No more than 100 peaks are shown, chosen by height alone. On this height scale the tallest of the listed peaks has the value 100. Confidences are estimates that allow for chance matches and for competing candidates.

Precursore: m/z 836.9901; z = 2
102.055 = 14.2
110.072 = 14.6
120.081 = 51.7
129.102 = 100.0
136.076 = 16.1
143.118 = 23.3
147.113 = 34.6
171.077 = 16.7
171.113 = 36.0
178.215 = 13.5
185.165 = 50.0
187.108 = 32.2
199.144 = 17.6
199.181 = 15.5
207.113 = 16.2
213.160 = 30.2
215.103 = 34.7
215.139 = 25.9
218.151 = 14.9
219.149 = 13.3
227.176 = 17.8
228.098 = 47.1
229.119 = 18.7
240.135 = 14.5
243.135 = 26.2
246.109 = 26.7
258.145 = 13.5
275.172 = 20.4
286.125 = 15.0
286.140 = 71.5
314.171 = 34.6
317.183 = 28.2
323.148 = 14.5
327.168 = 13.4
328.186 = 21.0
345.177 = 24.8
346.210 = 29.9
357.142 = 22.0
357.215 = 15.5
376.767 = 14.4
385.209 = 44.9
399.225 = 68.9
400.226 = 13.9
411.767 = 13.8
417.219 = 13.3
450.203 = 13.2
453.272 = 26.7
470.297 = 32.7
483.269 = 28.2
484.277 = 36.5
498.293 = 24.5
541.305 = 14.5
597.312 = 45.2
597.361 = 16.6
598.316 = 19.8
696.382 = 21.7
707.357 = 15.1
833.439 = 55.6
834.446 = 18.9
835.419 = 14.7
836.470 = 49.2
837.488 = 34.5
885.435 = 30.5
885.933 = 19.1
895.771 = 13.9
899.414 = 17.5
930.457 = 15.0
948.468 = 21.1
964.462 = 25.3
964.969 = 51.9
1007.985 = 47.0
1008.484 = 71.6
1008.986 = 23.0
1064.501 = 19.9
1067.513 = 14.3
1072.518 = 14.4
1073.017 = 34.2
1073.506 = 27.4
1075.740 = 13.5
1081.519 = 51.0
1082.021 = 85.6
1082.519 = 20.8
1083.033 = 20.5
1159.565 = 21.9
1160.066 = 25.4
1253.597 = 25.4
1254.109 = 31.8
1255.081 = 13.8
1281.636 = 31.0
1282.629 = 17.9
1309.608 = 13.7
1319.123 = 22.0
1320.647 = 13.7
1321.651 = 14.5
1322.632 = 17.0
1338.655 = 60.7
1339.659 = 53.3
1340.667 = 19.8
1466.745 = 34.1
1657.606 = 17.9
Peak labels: no ion series assigned
Proposed peptide: no reliable match
Measured neutral mass: 1671.966 Da

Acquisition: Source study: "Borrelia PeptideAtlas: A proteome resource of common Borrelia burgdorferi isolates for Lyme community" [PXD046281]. Sample from Borreliella burgdorferi. Proteome resource for common Borrelia burgdorferi isolates, built from total proteome, secretome and membrane proteome datasets of laboratory and infective isolates grown under different conditions. These runs cover B31 in stationary phase, surface-biotinylated membrane proteome of B31-5A4, and a high pH fractionated total proteome of B31-5A4.